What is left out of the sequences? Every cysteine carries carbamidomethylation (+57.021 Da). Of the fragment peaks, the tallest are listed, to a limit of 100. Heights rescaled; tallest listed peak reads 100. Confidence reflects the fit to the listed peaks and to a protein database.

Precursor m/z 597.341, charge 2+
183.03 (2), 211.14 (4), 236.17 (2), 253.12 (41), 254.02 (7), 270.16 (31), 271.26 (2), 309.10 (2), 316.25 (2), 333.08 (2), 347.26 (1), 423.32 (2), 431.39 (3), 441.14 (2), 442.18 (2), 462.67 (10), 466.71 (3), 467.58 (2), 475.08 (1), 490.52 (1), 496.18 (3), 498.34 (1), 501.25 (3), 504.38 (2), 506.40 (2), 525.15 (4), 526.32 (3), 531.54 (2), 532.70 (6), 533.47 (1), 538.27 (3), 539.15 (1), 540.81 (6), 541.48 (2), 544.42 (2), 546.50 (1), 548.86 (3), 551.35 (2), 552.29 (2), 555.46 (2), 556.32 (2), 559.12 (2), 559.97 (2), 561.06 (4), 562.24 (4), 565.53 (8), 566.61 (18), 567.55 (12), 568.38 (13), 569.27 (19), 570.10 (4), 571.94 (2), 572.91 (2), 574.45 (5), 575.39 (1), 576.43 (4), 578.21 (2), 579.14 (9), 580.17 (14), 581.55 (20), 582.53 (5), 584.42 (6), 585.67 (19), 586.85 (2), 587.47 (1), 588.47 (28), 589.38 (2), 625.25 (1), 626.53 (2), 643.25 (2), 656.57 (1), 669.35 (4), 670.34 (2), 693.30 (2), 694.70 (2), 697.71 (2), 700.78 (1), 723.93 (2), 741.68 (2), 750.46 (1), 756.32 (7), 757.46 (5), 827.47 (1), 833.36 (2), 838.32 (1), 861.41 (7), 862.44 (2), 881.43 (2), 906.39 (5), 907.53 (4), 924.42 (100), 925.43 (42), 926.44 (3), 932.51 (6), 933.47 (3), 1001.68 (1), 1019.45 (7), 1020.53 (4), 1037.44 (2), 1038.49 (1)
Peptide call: LRPASAPPAASR
P(correct): 0.99
Modified residues: none
Formula: C51H88N18O15
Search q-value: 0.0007
Protein: Uncharacterized protein (CHLRE_06g254600v5, A0A2K3DM91)
Position in protein: 366-377
Precursor neutral mass: 1192.667 Da
Peak annotations:
* 253.12 = b2-NH3+
* 270.16 = b2+
* 462.67 = y10++
* 501.25 = y5+
* 540.81 = y11++
* 568.38 = a6+
* 579.14 = b6-NH3+
* 580.17 = y6-H2O+
* 588.47 = prec-H2O++
* 669.35 = y7+
* 756.32 = y8+
* 861.41 = b9+
* 862.44 = b9+ isotope
* 906.39 = y10-H2O+
* 924.42 = y10+
* 925.43 = y10+ isotope
* 932.51 = b10+
* 933.47 = b10+ isotope
* 1019.45 = b11+
* 1020.53 = b11+ isotope

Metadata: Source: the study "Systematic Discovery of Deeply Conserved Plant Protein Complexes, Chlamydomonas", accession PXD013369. Species of origin: Chlamydomonas reinhardtii. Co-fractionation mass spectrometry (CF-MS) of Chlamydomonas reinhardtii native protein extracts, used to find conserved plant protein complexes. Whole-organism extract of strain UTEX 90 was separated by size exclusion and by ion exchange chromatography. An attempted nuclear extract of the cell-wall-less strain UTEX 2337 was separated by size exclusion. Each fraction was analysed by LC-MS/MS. Conditions of this sample: run type: fraction series; strain: UTEX 2337 (cell wall-less); material: whole cells; extract: nuclear extract (CelLytic PN kit); method: size exclusion fractionation (BioSep-SEC-s4000), Orbitrap Fusion; fraction: 14. Cleaved with trypsin. Fragments were measured at unit resolution, so match them within 0.5 m/z.